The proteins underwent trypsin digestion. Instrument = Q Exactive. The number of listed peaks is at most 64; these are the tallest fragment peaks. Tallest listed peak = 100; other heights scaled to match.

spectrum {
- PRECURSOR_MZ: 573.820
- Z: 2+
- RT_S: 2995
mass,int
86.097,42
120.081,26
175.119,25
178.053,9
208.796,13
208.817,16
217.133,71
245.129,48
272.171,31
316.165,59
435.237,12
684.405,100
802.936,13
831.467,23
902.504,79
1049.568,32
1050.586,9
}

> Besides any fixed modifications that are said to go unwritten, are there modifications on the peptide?
The answer is no.

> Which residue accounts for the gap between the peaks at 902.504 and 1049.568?
Observed difference: 147.064. Matching residue: phenylalanine (F). Residue mass: 147.068.

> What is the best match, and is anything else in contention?
1. PFAFPELVAR (firm, 99%)

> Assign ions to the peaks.
m/z 86.097: imm L/I
m/z 120.081: imm F
m/z 175.119: y1
m/z 217.133: a2
m/z 245.129: b2
m/z 316.165: b3
m/z 684.405: y6
m/z 831.467: y7
m/z 902.504: y8
m/z 1049.568: y9